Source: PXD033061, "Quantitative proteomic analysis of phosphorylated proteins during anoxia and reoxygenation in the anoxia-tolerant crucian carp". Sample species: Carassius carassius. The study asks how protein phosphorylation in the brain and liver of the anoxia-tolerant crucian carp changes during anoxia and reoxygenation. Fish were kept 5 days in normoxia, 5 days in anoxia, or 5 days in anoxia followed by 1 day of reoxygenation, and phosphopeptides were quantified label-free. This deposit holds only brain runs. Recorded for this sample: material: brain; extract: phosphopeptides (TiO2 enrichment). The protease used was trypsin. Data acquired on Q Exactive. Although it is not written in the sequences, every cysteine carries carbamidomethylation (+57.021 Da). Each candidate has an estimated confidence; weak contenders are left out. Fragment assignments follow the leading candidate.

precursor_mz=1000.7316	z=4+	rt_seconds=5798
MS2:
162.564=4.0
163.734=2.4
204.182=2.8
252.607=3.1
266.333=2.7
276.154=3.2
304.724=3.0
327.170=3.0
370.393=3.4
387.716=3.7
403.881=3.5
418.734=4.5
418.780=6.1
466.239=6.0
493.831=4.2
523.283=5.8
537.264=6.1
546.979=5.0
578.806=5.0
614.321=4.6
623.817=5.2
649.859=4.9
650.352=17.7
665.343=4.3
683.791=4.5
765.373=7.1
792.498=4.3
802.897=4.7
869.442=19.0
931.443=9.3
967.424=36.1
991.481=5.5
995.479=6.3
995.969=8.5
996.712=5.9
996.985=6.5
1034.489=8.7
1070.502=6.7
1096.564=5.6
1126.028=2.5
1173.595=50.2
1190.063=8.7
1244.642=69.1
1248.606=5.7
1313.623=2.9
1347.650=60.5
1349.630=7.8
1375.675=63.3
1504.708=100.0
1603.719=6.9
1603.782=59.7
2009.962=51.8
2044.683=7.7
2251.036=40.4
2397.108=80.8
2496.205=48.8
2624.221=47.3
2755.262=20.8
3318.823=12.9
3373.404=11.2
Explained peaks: y2 +EK = 276.154; y4 +NF = 537.264; y5 +L = 650.352; y6 +D = 765.373; y11 = 1347.650; y18 2+ = 1070.502; y20 +EQ = 2397.108; y21 +V = 2496.205; y21 2+ = 1248.606; b5 = 466.239; b11 = 1173.595; b12 +A = 1244.642; b13 +M = 1375.675; b14 +E = 1504.708; b15 +V = 1603.782; b18 2+ +EQE = 995.479; y17-H2O 2+ = 996.985; y19-NH3 = 2251.036; y19-NH3 2+ = 1126.028; y20-H2O 2+ = 1190.063; b12-NH3 2+ = 614.321
Suggested sequence: AGSLHKHELAEAMEVEQEGLVEHQPLEQDDLNFEK
Probability: 0.90
Also possible: -
PTMs: none; Formula: C172H267N47O61S; Explained intensity: 65%; Observed mass: 3998.897 Da; Residues whose order the peaks leave open: A1-H5, K6-E11, E16-Q17, G19-Q24, P25-D29, N32-F33, E34-K35